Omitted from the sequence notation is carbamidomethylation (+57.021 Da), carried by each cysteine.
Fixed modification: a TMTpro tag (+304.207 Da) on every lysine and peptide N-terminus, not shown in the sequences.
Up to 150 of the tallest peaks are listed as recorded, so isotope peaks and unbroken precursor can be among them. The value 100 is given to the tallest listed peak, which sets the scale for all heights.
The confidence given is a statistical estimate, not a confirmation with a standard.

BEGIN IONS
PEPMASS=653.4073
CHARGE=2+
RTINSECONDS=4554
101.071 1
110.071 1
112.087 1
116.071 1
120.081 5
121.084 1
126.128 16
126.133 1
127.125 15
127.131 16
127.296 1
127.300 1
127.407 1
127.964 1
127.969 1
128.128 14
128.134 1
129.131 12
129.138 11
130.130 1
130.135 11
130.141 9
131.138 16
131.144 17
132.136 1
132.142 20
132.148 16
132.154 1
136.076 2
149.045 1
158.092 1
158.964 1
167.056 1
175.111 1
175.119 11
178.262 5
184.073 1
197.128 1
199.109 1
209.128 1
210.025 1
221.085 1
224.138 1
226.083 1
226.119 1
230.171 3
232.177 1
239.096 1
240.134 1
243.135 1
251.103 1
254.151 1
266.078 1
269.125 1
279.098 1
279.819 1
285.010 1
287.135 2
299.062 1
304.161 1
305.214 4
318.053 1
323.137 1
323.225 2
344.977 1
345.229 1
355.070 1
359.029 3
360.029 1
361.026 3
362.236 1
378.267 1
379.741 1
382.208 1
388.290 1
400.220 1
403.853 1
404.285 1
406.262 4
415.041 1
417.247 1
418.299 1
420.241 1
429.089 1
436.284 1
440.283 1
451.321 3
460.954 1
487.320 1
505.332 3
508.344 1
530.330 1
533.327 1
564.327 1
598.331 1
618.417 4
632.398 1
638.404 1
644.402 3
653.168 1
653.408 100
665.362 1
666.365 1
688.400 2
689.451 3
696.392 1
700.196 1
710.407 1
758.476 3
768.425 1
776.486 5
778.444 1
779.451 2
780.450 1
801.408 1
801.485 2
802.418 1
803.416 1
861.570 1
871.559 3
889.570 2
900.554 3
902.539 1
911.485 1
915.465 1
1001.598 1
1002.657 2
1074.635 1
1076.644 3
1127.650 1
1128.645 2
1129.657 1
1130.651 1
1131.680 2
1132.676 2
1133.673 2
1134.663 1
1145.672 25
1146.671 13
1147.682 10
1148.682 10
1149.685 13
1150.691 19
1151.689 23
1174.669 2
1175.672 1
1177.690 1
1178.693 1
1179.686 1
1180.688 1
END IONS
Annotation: 175.119 y_1+ +R, 304.161 y_2+ +E, 417.247 y_3+ +L, 530.330 y_4+ +I, 688.400 y_6+ +AS, 801.485 y_7+ +I, 900.554 y_8+ +V, 406.262 b_1+ +T, 505.332 b_2+ +V, 618.417 b_3+ +I, 689.451 b_4+ +A, 776.486 b_5+ +S, 889.570 b_6+ +I, 1002.657 b_7+ +L, 158.092 y_1-NH3+, 287.135 y_2-NH3+, 400.220 y_3-NH3+, 487.320 b_2-H2O+, 758.476 b_5-H2O+, 871.559 b_6-H2O+, 378.267 a_1+, 861.570 a_6+, 644.402 p-H2O++, 653.408 p++, 112.087 imm(R-NH3), 305.214 cleaved tag, 126.128 tag reporter, 126.133 tag reporter, 127.125 tag reporter, 127.131 tag reporter, 128.128 tag reporter, 128.134 tag reporter, 129.131 tag reporter, 129.138 tag reporter, 130.130 tag reporter, 130.135 tag reporter, 130.141 tag reporter, 131.138 tag reporter, 131.144 tag reporter, 132.136 tag reporter, 132.142 tag reporter, 132.148 tag reporter, 132.154 tag reporter
Best hit: TVIASILER 99%
Modified residues: only the fixed ones | Molecular formula: C52[13C]7H105N13[15N]2O17 | Theoretical neutral mass: 1304.7988 Da | Error: +0.9 ppm | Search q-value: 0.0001 | Protein match: Transcription termination factor 2, mitochondrial (Mterf2, Q8BKY8) | Protein positions: 92-100 | Species: Mus musculus | Observed mass: 1304.800 Da

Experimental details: The material is from Mus musculus. Experimental condition: material: heart. Proteins were proteolysed with trypsin. Spectra were recorded on Orbitrap Fusion Lumos using HCD fragmentation.